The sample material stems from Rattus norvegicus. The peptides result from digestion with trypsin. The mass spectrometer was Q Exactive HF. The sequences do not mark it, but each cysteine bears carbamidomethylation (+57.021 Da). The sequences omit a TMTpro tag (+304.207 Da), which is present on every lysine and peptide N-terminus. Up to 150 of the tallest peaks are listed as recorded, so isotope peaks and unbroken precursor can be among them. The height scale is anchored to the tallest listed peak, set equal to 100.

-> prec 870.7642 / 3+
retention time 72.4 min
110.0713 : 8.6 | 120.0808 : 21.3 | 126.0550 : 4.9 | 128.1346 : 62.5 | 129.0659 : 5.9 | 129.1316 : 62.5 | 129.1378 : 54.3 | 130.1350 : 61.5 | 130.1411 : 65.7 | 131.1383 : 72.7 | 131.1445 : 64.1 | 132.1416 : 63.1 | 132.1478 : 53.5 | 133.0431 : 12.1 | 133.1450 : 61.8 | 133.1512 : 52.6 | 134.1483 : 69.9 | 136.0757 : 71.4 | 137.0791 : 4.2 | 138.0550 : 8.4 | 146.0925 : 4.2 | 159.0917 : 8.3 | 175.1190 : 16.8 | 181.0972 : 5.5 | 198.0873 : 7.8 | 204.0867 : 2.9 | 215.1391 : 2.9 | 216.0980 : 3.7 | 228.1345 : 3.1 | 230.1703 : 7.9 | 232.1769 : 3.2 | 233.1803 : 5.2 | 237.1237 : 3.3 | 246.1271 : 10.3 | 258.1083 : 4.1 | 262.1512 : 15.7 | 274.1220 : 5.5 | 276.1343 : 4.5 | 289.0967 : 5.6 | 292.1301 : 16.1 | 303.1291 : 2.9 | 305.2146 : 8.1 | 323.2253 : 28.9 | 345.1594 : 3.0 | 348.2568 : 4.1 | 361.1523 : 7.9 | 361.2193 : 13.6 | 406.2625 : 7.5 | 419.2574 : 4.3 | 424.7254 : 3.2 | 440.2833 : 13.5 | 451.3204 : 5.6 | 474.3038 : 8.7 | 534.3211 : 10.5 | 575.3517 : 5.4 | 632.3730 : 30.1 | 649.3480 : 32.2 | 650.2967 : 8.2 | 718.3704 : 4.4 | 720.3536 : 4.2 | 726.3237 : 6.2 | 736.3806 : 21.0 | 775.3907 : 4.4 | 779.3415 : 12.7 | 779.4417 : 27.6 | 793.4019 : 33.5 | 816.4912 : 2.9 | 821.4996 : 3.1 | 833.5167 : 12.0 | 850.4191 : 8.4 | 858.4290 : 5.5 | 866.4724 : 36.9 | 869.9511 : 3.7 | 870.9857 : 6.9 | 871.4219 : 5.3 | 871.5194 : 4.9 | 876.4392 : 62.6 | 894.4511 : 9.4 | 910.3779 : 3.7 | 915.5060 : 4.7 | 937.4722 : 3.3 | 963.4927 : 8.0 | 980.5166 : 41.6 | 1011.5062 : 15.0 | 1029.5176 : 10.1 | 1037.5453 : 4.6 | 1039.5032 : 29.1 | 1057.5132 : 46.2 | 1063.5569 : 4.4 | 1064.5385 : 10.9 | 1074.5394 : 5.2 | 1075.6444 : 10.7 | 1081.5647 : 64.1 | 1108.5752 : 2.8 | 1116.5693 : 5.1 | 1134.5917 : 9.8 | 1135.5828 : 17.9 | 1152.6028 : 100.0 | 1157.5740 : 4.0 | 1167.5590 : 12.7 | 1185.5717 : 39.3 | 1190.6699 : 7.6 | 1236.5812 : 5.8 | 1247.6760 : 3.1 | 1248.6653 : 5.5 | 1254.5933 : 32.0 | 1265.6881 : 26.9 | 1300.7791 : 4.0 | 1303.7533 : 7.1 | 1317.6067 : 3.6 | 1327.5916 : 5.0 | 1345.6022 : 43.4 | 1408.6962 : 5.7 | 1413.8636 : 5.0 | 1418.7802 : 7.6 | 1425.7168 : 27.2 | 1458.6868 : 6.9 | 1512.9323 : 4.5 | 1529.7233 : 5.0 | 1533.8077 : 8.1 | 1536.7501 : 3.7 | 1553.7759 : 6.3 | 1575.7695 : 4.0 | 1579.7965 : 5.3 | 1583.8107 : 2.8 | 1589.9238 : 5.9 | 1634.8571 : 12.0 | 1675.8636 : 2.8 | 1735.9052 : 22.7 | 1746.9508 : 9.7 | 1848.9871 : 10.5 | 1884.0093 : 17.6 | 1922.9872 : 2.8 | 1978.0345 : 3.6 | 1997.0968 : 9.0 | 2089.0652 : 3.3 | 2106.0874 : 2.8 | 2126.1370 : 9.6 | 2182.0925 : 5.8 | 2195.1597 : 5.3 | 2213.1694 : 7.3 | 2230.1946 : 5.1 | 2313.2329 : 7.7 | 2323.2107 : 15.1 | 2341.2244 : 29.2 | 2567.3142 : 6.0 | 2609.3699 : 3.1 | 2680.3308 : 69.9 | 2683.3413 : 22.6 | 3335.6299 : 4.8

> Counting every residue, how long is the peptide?
Peptide length = 21 residues.

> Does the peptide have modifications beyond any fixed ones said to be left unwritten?
No, none.

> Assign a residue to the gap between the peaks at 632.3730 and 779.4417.
The spacing of 147.0687 matches phenylalanine (F), whose residue mass is 147.0684.

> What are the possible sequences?
TQDSGTYQCIATNSFGTIVSR
How sure: confident

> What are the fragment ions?
120.0808 is imm. F | 128.1346 is reporter ion | 129.1316 is reporter ion | 129.1378 is reporter ion | 130.1350 is reporter ion | 130.1411 is reporter ion | 131.1383 is reporter ion | 131.1445 is reporter ion | 132.1416 is reporter ion | 132.1478 is reporter ion | 133.0431 is imm. C(cam) | 133.1450 is reporter ion | 133.1512 is reporter ion | 134.1483 is reporter ion | 136.0757 is imm. Y | 137.0791 is imm. Y isotope | 175.1190 is y_1 | 198.0873 is int. TN-H2O | 215.1391 is int. TI | 216.0980 is int. TN | 246.1271 is int. CI-CO | 262.1512 is y_2 | 274.1220 is int. CI | 289.0967 is int. QC | 292.1301 is int. YQ | 303.1291 is int. TNS | 305.2146 is intact tag | 345.1594 is int. CIA | 361.2193 is y_3 | 406.2625 is b_1 | 474.3038 is y_4 | 534.3211 is b_2 | 575.3517 is y_5 | 632.3730 is y_6 | 649.3480 is b_3 | 718.3704 is b_4-H2O | 736.3806 is b_4 | 775.3907 is b_5-H2O | 779.4417 is y_7 | 793.4019 is b_5 | 866.4724 is y_8 | 876.4392 is b_6-H2O | 894.4511 is b_6 | 963.4927 is y_9-NH3 | 980.5166 is y_9 | 1029.5176 is a_7 | 1039.5032 is b_7-H2O | 1057.5132 is b_7 | 1063.5569 is y_10-H2O | 1064.5385 is y_10-NH3 | 1081.5647 is y_10 | 1134.5917 is y_11-H2O | 1135.5828 is y_11-NH3 | 1152.6028 is y_11 | 1157.5740 is a_8 | 1167.5590 is b_8-H2O | 1185.5717 is b_8 | 1247.6760 is y_12-H2O | 1248.6653 is y_12-NH3 | 1265.6881 is y_12 | 1317.6067 is a_9 | 1327.5916 is b_9-H2O | 1345.6022 is b_9 | 1408.6962 is y_13-NH3 | 1425.7168 is y_13 | 1458.6868 is b_10 | 1529.7233 is b_11 | 1536.7501 is y_14-NH3 | 1553.7759 is y_14